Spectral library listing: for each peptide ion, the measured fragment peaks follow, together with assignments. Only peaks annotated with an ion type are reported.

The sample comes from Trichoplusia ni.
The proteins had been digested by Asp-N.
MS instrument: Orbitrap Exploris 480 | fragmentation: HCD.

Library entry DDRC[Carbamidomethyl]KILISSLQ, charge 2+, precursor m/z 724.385
130.050	33	y1-NH3
147.077	100	y1
173.129	10	internal IS-CO
199.181	12	internal IL-CO
201.124	10	internal IS
227.176	12	internal IL
243.134	5	y2-NH3
260.161	35	y2
270.145	19	internal ISS-H2O
288.156	5	internal ISS
387.162	5	b3
394.690	7	b6 2+
434.224	12	y4
451.232	12	b7 2+
507.774	10	b8 2+
551.291	9	b9 2+
585.802	10	b10-H2O 2+
594.807	27	b10 2+
642.339	6	b11-H2O 2+
651.350	10	b11 2+
675.289	15	b5
760.378	10	a6
770.362	6	b6-H2O
788.374	28	b6
873.463	9	a7
901.457	38	b7
986.547	22	a8
1014.542	51	b8
1083.563	12	b9-H2O
1101.573	18	b9
1160.610	6	a10
1170.593	13	b10-H2O
1188.604	25	b10
1273.698	20	a11
1301.691	18	b11
Reliability: 99%

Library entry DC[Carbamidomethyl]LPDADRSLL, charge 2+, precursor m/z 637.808
248.070	7	a2
276.065	43	b2
389.150	4	b3
443.736	8	y8 2+
488.321	4	y4
500.277	5	y9 2+
603.350	6	y5
674.381	20	y6
789.407	9	y7
886.464	100	y8
999.549	9	y9
Reliability: 99%

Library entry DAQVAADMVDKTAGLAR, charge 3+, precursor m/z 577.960
159.077	52	a2
175.119	31	y1
187.072	48	b2
258.110	19	internal AAD
315.130	29	b3
531.293	40	y10 2+
588.348	21	y6
588.807	19	y11 2+
624.330	42	y12 2+
659.844	100	y13 2+
709.377	27	y14 2+
709.879	29	y14 2+ M+1
764.894	22	y15-NH3 2+
831.467	34	y8
930.540	28	y9
Reliability: 99%